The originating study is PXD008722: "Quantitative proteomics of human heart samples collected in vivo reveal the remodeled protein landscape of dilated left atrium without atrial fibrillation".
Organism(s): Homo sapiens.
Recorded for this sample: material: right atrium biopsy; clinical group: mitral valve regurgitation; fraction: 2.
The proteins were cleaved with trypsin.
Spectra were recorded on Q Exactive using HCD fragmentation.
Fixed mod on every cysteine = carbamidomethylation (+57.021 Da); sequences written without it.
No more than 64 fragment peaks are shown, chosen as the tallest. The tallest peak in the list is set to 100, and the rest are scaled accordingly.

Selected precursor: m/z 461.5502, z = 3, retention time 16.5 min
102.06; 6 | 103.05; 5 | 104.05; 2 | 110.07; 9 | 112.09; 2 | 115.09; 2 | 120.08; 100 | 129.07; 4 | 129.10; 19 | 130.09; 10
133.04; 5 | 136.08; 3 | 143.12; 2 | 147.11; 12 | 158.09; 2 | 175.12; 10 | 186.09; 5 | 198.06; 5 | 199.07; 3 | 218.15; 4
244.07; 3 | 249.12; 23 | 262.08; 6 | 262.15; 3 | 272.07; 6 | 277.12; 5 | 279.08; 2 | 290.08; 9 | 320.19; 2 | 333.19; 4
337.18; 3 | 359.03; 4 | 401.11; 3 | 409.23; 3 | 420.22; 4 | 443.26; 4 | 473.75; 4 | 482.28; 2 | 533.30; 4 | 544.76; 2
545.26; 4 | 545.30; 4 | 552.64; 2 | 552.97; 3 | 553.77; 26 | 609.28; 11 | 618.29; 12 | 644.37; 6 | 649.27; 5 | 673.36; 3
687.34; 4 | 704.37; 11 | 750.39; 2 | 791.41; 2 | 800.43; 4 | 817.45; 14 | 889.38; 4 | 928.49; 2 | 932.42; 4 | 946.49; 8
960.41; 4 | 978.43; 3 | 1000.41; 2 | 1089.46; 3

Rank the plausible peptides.
FECELSRENAK
Confidence: 0.99

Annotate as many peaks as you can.
147.11 (y1), 218.15 (y2), 704.37 (y6), 817.45 (y7), 409.23 (y7++), 946.49 (y8), 473.75 (y8++), 553.77 (y9++), 618.29 (y10++), 277.12 (b2), 129.10 (y1-H2O), 130.09 (y1-NH3), 687.34 (y6-NH3), 800.43 (y7-NH3), 928.49 (y8-H2O), 544.76 (y9-H2O++), 545.26 (y9-NH3++), 609.28 (y10-H2O++), 249.12 (a2), 262.08 (int EC-CO), 272.07 (int EC-H2O), 290.08 (int EC), 102.06 (imm. E), 112.09 (imm. R-NH3), 120.08 (imm. F), 133.04 (imm. C(cam))

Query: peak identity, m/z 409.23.
Identity of m/z 409.23: y7++ - the last 7 residues (LSRENAK), charge 2+.

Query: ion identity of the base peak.
Identity of m/z 120.08: imm. F - the immonium ion of phenylalanine.